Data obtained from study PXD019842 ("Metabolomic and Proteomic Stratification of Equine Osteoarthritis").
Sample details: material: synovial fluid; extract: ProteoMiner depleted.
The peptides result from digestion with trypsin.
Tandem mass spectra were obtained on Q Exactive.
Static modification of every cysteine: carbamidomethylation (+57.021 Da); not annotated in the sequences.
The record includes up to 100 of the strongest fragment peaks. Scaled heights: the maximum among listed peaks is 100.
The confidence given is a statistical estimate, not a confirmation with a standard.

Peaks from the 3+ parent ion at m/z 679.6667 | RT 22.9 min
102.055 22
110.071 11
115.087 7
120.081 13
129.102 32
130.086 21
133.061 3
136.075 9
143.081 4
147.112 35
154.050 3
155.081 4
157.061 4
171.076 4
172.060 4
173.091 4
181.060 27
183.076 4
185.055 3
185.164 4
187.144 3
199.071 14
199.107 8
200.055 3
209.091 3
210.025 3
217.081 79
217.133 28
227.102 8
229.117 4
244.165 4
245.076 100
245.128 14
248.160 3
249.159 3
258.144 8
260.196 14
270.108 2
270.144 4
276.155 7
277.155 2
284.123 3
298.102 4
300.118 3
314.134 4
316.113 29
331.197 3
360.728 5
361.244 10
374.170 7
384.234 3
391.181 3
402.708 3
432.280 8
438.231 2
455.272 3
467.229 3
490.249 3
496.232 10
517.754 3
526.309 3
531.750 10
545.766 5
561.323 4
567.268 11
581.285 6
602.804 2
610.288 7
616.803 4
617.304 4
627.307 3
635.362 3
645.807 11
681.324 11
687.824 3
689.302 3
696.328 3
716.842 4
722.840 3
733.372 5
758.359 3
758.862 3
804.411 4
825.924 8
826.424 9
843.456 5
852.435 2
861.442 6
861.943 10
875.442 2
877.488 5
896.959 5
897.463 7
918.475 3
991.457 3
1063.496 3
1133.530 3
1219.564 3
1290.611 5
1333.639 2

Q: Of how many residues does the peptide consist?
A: A total of 19 residues.

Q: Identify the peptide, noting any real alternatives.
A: DEAAGGLRPHDEEVEATLK
Confidence: 0.99

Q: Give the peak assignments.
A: imm(E) 102.055; imm(H) 110.071; int AA-CO 115.087; y_1-H2O 129.102; y_1-NH3 130.086; int AA 143.081; y_1 147.112; int AT-H2O 155.081; int AT 173.091; a_2 217.081; int EV 229.117; b_2 245.076; y_2 260.196; b_3-H2O 298.102; b_3 316.113; y_3 361.244; int GGLR 384.234; y_4 432.280; y_5 561.323; b_13++ 689.302; y_15++ 825.924; y_15++ isotope 826.424; y_16-H2O++ 852.435; y_16++ 861.442; y_16++ isotope 861.943; y_17++ 896.959; y_17++ isotope 897.463; y_8 918.475